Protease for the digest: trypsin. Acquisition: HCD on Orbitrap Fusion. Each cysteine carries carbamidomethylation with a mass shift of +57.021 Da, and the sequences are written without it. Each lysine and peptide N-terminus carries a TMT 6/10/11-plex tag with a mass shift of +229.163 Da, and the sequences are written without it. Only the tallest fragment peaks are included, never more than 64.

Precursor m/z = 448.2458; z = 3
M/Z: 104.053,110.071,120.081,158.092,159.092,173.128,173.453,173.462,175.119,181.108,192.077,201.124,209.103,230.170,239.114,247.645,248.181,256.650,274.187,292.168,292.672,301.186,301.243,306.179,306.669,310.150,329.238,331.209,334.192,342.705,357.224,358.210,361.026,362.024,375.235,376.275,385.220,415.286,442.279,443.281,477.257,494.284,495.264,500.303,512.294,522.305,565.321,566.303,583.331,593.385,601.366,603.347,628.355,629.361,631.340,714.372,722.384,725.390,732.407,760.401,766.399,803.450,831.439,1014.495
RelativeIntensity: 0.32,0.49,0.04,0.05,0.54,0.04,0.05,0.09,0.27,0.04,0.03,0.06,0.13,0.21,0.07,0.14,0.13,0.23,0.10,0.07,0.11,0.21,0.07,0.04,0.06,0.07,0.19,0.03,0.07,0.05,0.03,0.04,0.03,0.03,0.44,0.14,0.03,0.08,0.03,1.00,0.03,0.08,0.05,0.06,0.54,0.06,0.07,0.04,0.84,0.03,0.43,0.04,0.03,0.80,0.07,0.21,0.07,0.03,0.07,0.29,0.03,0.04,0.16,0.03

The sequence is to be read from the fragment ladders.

Taking the precursor at m/z 448.2458 with its charge of 3+, we get a neutral mass of 1341.716 Da.

Here is the y series, read from the C-terminus and starting from water plus a proton (19.018):
y1 175.119: +156.101 = R
y2 274.187: +99.068 = V
y3 375.235: +101.048 = T
y4 512.294: +137.059 = H
y5 583.331: +71.037 = A
y6 714.372: +131.041 = M
y8 1014.495: +300.123 = possibly H + Y, or N + W (order not shown)
From the final y ion to the full peptide (MH+): 328.23 = V with the terminal +229.16

We read the b series from the N-terminus, starting from a proton (1.007):
b1 329.238: +328.231 = V with the terminal +229.16
b2 443.281: +114.043 = N
b3 629.361: +186.080 = W
b4 760.401: +131.040 = M
b5 831.439: +71.038 = A

The peptide in the match is VNWMAHTVR, at 1341.718 Da by calculation.

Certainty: confident, 99%
Fragment assignments: 175.12: y1, 274.19: y2, 375.24: y3, 512.29: y4, 256.65: y4(2+), 583.33: y5, 292.17: y5(2+), 714.37: y6, 1014.50: y8, 329.24: b1, 443.28: b2, 629.36: b3, 760.40: b4, 831.44: b5, 158.09: y1-17, 357.22: y3-18, 358.21: y3-17, 494.28: y4-18, 495.26: y4-17, 247.65: y4-18(2+), 565.32: y5-18, 566.30: y5-17, 301.24: a1, 415.29: a2, 601.37: a3, 732.41: a4, 173.13: internal-TV-28, 181.11: internal-AH-28, 201.12: internal-TV, 209.10: internal-AH, 239.11: internal-HT, 310.15: internal-AHT, 104.05: immonium M, 110.07: immonium H, 159.09: immonium W, 230.17: intact tag